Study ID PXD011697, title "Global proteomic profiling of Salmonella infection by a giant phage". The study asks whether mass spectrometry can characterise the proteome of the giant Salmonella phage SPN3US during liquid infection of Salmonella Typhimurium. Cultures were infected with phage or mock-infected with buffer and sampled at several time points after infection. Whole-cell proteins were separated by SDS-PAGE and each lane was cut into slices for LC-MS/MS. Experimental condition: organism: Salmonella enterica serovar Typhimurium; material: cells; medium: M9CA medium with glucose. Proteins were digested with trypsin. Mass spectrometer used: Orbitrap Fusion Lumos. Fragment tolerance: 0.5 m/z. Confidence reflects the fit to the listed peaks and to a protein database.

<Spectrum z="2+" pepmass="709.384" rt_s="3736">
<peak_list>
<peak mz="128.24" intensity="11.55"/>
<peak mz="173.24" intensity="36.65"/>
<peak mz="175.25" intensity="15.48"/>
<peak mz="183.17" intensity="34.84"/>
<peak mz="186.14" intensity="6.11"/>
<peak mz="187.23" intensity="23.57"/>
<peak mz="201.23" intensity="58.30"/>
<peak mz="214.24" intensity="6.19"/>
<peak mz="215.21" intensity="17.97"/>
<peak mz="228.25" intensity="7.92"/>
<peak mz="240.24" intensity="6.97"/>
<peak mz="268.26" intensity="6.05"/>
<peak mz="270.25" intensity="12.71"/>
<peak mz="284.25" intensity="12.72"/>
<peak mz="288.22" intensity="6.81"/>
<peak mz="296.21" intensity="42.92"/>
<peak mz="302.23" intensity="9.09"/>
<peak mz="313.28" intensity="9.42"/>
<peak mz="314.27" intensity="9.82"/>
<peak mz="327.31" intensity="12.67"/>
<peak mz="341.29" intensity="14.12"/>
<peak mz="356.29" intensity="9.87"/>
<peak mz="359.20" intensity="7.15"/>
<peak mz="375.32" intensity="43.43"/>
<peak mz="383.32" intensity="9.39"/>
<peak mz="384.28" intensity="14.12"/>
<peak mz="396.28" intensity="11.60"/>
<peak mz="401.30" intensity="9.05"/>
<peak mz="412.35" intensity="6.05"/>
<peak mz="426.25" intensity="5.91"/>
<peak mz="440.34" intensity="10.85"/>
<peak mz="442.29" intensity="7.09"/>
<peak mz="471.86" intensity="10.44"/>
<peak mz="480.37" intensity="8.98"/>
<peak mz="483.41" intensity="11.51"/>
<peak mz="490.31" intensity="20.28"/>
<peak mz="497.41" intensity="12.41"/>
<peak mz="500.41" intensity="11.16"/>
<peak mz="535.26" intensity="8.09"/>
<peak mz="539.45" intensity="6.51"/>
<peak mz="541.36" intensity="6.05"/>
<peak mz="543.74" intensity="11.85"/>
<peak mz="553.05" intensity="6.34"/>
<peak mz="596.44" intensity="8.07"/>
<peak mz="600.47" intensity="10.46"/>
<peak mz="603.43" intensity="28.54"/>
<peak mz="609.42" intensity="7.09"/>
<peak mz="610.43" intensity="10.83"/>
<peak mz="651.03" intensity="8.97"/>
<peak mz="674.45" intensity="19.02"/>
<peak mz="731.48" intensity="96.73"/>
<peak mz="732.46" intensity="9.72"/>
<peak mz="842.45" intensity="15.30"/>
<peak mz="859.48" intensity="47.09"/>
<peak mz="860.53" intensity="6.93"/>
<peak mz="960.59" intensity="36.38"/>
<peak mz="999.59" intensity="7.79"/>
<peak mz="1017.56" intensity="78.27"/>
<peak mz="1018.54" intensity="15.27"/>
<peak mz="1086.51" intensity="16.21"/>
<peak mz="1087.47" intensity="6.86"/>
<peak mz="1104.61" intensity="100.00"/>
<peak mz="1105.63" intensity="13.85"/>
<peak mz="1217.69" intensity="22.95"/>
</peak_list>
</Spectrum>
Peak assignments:
ion	m/z
y11	1104.61
y7	731.48
y10	1017.56
b2	201.23
y8	859.48
y3	375.32
b3-H2O	296.21
a2	173.24
y9	960.59
b2-H2O	183.17
y5	603.43
y12	1217.69
y4	490.31
y6	674.45
y1	175.25
y10 M+1	1018.54
b4-NH3	384.28
y11 M+1	1105.63
y2-H2O	270.25
b5-H2O	440.34
y9-H2O^2	471.86
b3	314.27
y7 M+1	732.46
b4-H2O	383.32
b4	401.30
y13-H2O^2	651.03
y10-H2O	999.59
y12^2	609.42
y8 M+1	860.53
y2	288.22
y11^2	553.05
b6-H2O	541.36
What it could be:
1. VTLSGTQGALDSLR | very high, 99%
Molecular formula: C59H104N18O22
Calculated monoisotopic mass: 1416.7573 Da
Share of listed intensity explained: 72%
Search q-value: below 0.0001
Stretches of unproven order: V1-T2